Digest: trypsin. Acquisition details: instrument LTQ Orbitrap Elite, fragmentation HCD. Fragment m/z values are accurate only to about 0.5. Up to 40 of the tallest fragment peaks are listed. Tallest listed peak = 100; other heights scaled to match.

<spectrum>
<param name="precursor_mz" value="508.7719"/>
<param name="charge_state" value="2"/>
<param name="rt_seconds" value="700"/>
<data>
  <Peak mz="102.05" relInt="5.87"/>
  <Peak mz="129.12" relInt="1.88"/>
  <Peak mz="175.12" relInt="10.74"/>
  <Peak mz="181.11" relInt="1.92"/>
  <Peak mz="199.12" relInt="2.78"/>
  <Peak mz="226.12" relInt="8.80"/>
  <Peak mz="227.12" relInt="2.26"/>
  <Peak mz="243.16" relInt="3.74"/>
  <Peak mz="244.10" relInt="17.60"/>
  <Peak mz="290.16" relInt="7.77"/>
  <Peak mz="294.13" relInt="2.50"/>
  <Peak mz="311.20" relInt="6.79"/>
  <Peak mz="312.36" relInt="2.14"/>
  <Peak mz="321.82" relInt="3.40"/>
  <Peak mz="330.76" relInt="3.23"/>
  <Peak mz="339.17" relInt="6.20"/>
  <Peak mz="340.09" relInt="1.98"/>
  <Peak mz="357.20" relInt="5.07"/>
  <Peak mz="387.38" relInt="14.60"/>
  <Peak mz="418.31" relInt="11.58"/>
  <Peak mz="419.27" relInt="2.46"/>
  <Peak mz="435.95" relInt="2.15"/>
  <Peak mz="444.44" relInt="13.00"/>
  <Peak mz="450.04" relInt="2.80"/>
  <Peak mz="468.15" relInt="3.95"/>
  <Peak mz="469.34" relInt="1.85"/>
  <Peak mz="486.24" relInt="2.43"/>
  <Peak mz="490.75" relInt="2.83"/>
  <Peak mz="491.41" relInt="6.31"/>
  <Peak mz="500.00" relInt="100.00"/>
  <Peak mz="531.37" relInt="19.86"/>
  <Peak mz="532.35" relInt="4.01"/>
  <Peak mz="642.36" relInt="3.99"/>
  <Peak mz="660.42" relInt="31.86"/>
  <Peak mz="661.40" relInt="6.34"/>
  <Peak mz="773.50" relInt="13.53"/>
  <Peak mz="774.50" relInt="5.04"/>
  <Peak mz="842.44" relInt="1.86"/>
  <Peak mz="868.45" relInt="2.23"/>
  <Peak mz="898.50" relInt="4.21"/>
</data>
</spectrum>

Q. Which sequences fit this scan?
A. ENIELKDR [confident, 99%]

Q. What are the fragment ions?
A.
102.05 a1
175.12 y1
226.12 b2-H2O
244.10 b2
290.16 y2
330.76 y5²⁺
339.17 b3-H2O
357.20 b3
387.38 y6²⁺
418.31 y3
419.27 y3+i
444.44 y7²⁺
468.15 b4-H2O
486.24 b4
500.00 prec-H2O²⁺
531.37 y4
532.35 y4+i
642.36 y5-H2O
660.42 y5
661.40 y5+i
773.50 y6
774.50 y6+i
842.44 b7

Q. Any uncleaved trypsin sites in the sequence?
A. n = 1; after K6.